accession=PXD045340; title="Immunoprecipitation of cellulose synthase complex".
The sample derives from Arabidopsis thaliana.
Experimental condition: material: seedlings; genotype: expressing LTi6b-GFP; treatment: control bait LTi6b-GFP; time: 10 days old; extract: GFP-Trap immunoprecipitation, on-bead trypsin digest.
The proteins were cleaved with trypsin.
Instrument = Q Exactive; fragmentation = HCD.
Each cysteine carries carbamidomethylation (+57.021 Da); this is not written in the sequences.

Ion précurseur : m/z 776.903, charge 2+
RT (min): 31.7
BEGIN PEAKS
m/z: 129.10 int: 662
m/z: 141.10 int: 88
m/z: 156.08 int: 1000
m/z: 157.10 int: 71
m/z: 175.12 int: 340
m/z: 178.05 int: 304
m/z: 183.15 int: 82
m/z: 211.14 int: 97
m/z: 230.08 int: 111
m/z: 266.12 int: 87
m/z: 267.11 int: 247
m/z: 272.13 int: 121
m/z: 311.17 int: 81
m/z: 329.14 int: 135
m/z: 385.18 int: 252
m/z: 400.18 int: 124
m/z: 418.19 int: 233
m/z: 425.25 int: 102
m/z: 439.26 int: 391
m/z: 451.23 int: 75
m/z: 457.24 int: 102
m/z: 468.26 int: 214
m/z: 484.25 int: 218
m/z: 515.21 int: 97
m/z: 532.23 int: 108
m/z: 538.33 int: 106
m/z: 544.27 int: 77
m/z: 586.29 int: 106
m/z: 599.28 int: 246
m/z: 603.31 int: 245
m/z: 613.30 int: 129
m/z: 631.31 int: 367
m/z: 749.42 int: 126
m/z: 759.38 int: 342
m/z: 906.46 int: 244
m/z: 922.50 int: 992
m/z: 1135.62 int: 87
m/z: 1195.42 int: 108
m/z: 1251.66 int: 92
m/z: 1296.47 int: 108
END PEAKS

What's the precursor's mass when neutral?
Mass (neutral) 1551.791 Da, computed as (m/z − 1.00728) × 2.

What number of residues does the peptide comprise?
14 residues.

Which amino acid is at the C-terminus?
That is histidine (H).

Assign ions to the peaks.
156.08 y1, 183.15 int. PL-CO, 211.14 int. PL, 230.08 int. DN, 266.12 y2-H2O, 267.11 y2-NH3, 329.14 int. DNV, 385.18 y3, 400.18 b4-H2O, 418.19 b4, 439.26 int. PLID, 457.24 int. KDNV, 484.25 y4, 515.21 b5-NH3, 532.23 b5, 538.33 int. PLIDV, 599.28 y5, 603.31 a6, 613.30 b6-H2O, 631.31 b6, 922.50 y8, 1135.62 y10, 1251.66 b12-H2O

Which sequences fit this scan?
SSKDNVPLIDVTQH
Assignment confidence: almost certain